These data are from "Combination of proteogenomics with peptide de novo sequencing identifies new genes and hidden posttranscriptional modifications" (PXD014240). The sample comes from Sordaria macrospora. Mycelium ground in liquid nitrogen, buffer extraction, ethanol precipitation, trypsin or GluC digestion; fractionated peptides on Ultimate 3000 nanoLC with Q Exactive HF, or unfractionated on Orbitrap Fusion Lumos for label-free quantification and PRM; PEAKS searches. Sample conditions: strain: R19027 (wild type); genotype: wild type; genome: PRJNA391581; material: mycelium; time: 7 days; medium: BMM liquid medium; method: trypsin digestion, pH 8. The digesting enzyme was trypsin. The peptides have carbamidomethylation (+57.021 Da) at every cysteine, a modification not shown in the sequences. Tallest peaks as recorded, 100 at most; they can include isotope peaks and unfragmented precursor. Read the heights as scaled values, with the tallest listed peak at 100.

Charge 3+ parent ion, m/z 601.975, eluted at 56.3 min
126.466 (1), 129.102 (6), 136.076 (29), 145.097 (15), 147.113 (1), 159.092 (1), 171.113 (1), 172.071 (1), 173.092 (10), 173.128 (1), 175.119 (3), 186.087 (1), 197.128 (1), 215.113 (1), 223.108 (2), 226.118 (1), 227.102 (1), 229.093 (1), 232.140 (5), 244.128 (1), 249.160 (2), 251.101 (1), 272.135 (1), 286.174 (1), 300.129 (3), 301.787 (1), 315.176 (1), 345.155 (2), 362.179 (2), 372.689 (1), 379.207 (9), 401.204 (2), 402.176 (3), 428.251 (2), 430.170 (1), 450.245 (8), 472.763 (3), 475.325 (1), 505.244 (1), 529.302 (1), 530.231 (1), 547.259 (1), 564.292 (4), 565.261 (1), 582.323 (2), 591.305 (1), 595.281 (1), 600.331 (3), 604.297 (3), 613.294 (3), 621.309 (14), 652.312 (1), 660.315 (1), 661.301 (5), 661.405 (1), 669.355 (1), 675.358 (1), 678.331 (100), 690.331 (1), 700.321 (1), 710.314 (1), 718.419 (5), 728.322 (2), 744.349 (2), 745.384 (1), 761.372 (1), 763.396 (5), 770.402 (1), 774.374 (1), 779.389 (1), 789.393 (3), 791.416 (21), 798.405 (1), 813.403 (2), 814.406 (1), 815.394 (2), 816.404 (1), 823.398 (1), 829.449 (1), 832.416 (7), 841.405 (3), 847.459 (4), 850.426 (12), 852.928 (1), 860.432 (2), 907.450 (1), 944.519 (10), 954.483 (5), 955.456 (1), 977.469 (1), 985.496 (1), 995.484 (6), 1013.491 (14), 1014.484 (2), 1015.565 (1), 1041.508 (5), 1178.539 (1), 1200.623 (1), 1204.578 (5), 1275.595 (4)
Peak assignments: {"175.12": "y1", "232.14": "y2", "379.21": "y3", "450.25": "y4", "564.29": "y5", "621.31": "y6", "678.33": "y7", "791.42": "y8", "954.48": "y9", "1041.51": "y10", "1204.58": "y11", "1275.60": "y12", "173.09": "b2", "286.17": "b3", "401.20": "b4", "529.30": "b5", "600.33": "b6", "763.40": "b7", "850.43": "b8", "1013.49": "b9", "815.39": "b16²⁺", "215.11": "y2-NH3", "362.18": "y3-NH3", "547.26": "y5-NH3", "661.30": "y7-NH3", "582.32": "b6-H2O", "745.38": "b7-H2O", "832.42": "b8-H2O", "995.48": "b9-H2O", "145.10": "a2", "985.50": "a9", "171.11": "LG internal", "172.07": "GN internal", "186.09": "NA internal", "223.11": "YS-CO internal", "229.09": "GGN internal", "244.13": "DK internal", "251.10": "YS internal", "300.13": "GGNA internal", "428.25": "ALDK internal", "136.08": "imm(Y)"}
Peptide candidates:
1) TALDKAYSYLGGNAFGR - 99%
PTMs: none; Elemental formula: C81H122N22O25; Theoretical neutral mass: 1802.8951 Da; Matched intensity: 77%; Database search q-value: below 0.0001; Protein: V-type proton ATPase subunit C (SMACR_08457, A0A8S8ZI23); Species: Sordaria macrospora; Neutral mass: 1802.903 Da
Probably mixed in: VPFIM(+15.99)ANAPEGWSLKK (3+, m/z 601.98): y1 147.11, b2 197.13, y4 475.33, y5 661.41, y6 718.42, b7 789.39, b8 860.43, y8 944.52